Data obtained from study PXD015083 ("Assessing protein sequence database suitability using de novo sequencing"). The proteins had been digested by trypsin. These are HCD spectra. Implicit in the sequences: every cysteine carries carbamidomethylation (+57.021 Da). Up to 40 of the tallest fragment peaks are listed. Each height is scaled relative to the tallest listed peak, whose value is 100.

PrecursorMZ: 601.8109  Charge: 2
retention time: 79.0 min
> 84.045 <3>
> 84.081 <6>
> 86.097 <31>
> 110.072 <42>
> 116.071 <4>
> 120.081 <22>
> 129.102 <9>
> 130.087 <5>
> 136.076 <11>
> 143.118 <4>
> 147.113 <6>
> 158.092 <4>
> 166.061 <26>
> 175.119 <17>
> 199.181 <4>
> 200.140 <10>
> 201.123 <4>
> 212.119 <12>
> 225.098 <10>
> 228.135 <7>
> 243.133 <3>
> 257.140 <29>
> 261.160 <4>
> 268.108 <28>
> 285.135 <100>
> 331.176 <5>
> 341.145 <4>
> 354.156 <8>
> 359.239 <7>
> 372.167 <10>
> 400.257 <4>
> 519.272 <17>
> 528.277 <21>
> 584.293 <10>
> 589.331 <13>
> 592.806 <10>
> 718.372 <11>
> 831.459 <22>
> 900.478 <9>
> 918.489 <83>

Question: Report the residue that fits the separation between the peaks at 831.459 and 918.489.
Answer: A residue mass of 87.032, that of serine (S), matches the observed gap of 87.030.

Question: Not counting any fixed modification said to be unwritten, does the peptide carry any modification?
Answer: No.

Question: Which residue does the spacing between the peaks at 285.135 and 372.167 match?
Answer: Observed difference: 87.032. Matching residue: serine (S). Residue mass: 87.032.

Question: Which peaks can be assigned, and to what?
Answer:
- E-H2O immonium, 84.045
- L/I immonium, 86.097
- H immonium, 110.072
- F immonium, 120.081
- y1-NH3, 158.092
- y1, 175.119
- int SL, 201.123
- int HS, 225.098
- int LE, 243.133
- a2, 257.140
- b2, 285.135
- b3-H2O, 354.156
- y3, 359.239
- b3, 372.167
- y9-H2O²⁺, 519.272
- y9²⁺, 528.277
- y5, 589.331
- precursor-H2O²⁺, 592.806
- y6, 718.372
- y7, 831.459
- y8-H2O, 900.478
- y8, 918.489

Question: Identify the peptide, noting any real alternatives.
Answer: FHSLETELAR (confident, 99%)